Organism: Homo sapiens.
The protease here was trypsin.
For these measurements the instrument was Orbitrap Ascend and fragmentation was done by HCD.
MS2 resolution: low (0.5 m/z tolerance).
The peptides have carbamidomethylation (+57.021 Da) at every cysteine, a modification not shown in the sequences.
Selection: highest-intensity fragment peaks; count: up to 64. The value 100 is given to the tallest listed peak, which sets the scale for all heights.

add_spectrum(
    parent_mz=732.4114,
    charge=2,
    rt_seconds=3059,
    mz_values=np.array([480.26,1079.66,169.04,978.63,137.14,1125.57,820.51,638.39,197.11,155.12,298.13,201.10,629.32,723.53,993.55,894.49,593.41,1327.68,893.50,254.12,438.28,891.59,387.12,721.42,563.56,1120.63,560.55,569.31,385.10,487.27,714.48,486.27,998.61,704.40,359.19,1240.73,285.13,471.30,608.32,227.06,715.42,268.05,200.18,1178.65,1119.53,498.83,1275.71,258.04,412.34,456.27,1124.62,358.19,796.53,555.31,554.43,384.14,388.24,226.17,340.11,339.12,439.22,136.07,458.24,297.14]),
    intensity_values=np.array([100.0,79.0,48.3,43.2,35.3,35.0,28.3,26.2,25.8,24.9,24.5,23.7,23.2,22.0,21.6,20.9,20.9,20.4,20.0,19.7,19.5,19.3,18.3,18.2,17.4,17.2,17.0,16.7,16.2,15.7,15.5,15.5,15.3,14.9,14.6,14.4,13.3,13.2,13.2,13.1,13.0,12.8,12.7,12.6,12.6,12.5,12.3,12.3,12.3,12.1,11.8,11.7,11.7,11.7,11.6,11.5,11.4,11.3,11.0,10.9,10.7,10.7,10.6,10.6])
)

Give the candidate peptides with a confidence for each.
  STPVTSAVQIPEVK[Label:13C(6)15N(2)] - 99%

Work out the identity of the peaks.
| m/z | ion |
|---|---|
| 137.14 | y1-18 |
| 155.12 | y1 |
| 254.12 | y2 |
| 268.05 | b3-18 |
| 385.10 | b4 |
| 458.24 | a5 |
| 480.26 | y4 |
| 486.27 | b5 |
| 555.31 | b6-18 |
| 593.41 | y5 |
| 638.39 | y12^2 |
| 704.40 | y6-17 |
| 721.42 | y6 |
| 723.53 | parent-18^2 |
| 820.51 | y7 |
| 891.59 | y8 |
| 978.63 | y9 |
| 1079.66 | y10 |
| 1178.65 | y11 |
| 1275.71 | y12 |

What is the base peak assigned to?
Peak at m/z 480.26, assigned y4: the last 4 residues (PEVK), charge 1+.

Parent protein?
Zinc finger RNA-binding protein (ZFR, Q96KR1), residues 528 to 541.